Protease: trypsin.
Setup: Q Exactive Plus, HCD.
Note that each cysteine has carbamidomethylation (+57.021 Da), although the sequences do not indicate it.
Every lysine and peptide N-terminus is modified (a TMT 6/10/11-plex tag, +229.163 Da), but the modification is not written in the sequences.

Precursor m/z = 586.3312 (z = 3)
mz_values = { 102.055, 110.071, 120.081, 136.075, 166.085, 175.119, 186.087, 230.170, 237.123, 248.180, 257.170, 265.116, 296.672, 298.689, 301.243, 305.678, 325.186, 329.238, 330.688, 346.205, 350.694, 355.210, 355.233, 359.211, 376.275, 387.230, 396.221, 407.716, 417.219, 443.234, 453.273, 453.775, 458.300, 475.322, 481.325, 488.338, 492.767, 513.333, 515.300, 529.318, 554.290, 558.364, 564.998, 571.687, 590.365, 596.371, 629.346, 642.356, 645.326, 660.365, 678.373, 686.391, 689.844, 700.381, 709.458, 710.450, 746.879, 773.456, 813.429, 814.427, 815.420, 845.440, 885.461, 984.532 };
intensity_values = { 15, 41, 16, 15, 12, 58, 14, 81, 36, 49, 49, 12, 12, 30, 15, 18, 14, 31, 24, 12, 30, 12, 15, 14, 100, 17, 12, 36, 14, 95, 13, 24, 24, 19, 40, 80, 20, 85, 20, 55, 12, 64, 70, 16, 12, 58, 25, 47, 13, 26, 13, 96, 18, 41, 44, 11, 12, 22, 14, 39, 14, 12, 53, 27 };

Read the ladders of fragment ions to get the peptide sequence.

Precursor record: m/z 586.3312 | charge 3+ | neutral mass 1755.972 Da.

y series, C-terminal residue first, counted from water plus a proton (19.018):
y1 376.275: +357.257 = K(+229.16)
y2 513.333: +137.058 = H
y3 660.365: +147.032 = M(+15.99)
y4 773.456: +113.091 = L/I
What remains between the final y ion and the whole peptide (MH+)? 983.52 = a stretch of undetermined residues

With a proton (1.007) as the starting point, the b ladder from the N-terminus reads:
b1 329.238: +328.231 = V with the terminal +229.16
b 515.300: +186.062 = a mass that would fit W, or A + D, or E + G
b 629.346: +114.046 = possibly N, or G + G
b 700.381: +71.035 = A
b 814.427: +114.046 = N
b 885.461: +71.034 = A
b 984.532: +99.071 = V

These steps get as far as V(186.062 Da)(114.046 Da)ANAVLM[+15.9949]HK, leaving the gaps open. Read L as L or I.

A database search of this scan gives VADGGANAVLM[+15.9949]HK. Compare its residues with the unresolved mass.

The gap of 186.062 is AD, calculated 186.064.
The gap of 114.046 is GG, calculated 114.043.
The peptide's calculated mass is 1755.971 Da.

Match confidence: confident
Peak annotations: 110.071 is imm(H); 186.087 is int GGA; 230.170 is intact tag; 257.170 is y(2) 2+; 298.689 is y(3)-CH4SO 2+; 301.243 is a(1); 329.238 is b(1); 330.688 is y(3) 2+; 355.233 is y(4)-CH4SO 2+; 376.275 is y(1); 387.230 is y(4) 2+; 513.333 is y(2); 515.300 is b(3); 564.998 is p-CH4SO 3+; 596.371 is y(3)-CH4SO; 629.346 is b(5); 642.356 is y(3)-H2O; 660.365 is y(3); 700.381 is b(6); 709.458 is y(4)-CH4SO; 773.456 is y(4); 814.427 is b(7); 885.461 is b(8); 984.532 is b(9)